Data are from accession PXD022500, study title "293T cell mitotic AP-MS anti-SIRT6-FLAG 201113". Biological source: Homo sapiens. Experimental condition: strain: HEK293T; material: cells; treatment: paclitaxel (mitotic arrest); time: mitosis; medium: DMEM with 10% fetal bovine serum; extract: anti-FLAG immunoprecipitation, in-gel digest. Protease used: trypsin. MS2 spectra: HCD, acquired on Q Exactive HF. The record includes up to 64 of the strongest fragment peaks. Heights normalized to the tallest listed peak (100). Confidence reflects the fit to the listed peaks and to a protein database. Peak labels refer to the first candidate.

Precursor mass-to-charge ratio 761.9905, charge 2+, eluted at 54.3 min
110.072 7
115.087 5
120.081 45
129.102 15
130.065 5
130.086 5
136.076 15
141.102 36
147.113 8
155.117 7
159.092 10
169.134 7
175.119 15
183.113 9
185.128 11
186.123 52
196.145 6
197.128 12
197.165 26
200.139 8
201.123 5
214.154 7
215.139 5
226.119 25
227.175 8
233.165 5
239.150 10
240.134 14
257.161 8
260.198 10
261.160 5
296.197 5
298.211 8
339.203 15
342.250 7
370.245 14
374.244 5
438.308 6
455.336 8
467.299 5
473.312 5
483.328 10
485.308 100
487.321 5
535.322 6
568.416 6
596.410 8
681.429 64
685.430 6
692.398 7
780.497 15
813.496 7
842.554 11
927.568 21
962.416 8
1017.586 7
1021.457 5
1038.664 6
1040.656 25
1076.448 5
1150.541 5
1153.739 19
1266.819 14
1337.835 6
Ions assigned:
147.113 y(1) +K
260.198 y(2) +L
485.308 y(4) +PQ
681.429 y(6) +PV
780.497 y(7) +V
927.568 y(8) +F
1040.656 y(9) +I
1153.739 y(10) +I
1266.819 y(11) +I
186.123 b(1) +(cam)-K
257.161 b(2) +A
370.245 b(3) +I
483.328 b(4) +I
596.410 b(5) +I
842.554 b(7) +FV
1038.664 b(9) +PV
129.102 y(1)-H2O
130.086 y(1)-NH3
467.299 y(4)-H2O
239.150 b(2)-H2O
240.134 b(2)-NH3
342.250 a(3)
455.336 a(4)
568.416 a(5)
169.134 int(VP-CO)
185.128 int(AI)
197.128 int(VP)
226.119 int(PQ)
227.175 int(II)
233.165 int(IF-CO)
261.160 int(IF)
296.197 int(VPV)
298.211 int(AII)
339.203 int(PQL)
374.244 int(IIF)
473.312 int(IIFV)
535.322 int(PVPQL)
120.081 F immonium
Matches: {"(cam)-KAIIIFVPVPQLK": "45%", "K(cam)AIIIFVPVPQLK": "45%"}
Same sequence; the site is what is uncertain.
Protein's organism: Homo sapiens